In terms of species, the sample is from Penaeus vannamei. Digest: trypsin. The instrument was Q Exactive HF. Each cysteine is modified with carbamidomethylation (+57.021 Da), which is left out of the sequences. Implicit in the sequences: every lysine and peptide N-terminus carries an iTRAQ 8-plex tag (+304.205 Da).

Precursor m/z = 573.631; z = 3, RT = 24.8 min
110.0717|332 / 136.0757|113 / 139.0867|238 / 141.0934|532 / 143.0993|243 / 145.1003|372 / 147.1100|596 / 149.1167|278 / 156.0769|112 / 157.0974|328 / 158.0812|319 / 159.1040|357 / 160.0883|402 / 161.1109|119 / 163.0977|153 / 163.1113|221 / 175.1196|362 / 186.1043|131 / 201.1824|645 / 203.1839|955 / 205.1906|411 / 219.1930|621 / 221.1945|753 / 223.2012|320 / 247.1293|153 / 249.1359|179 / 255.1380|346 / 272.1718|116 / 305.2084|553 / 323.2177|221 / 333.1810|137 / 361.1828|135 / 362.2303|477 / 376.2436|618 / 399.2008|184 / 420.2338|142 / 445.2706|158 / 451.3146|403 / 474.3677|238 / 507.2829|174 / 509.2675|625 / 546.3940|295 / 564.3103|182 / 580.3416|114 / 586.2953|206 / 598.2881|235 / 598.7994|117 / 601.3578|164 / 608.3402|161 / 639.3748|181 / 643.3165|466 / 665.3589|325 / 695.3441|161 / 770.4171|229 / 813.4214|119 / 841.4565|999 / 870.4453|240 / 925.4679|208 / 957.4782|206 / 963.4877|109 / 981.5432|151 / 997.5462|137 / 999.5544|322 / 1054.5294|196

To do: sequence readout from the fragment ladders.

The precursor, m/z 573.631 with charge state 3+, has neutral mass 1717.871 Da.

y series, C-terminal residue first, counted from water plus a proton (19.018):
y1 175.1196: +156.1018 = R
y? 361.1828: +186.0632 = a gap that could be W, or A + D, or E + G
y? 586.2953: +225.1125 = a gap that could be P + Q
y? 643.3165: +57.0212 = G
y? 813.4214: +170.1049 = a gap that could be A + V, or G + L/I
y? 870.4453: +57.0239 = G
y? 957.4782: +87.0329 = S
y? 1054.5294: +97.0512 = P
How far from the last y ion to MH+? 664.35 = a gap that this step does not resolve

b ions: N-terminus first, starting mass one proton (1.007):
b1 362.2303: +361.2230 = G with the terminal +304.21
b2 509.2675: +147.0372 = M(+15.99)
b3 608.3402: +99.0727 = V
b4 665.3589: +57.0187 = G
b? 963.4877: +298.1288 = a gap that this step does not resolve

Across the two ladders, b 963.4877 to the complement of y 813.4214: 57.02 = G
Across the two ladders, b 963.4877 to the complement of y 643.3165: 113.08 = L/I

What the steps support is GM[Oxidation]VGPSGGLG<gap 225.1125><gap 186.0632>R; they leave the rest open. L stands for leucine or isoleucine, which have the same mass.

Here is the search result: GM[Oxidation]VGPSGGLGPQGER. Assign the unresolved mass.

The gap of 225.1125 is PQ, calculated 225.111.
The gap of 186.0632 is GE, calculated 186.064.
Peptide mass: 1717.872 Da (calculated).

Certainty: very strong, 99%
Ions assigned: 175.1196 = y1, 361.1828 = y3, 586.2953 = y5, 643.3165 = y6, 813.4214 = y8, 870.4453 = y9, 957.4782 = y10, 1054.5294 = y11, 362.2303 = b1, 509.2675 = b2, 608.3402 = b3, 665.3589 = b4, 963.4877 = b8, 445.2706 = b2-CH4SO, 601.3578 = b4-CH4SO, 580.3416 = a3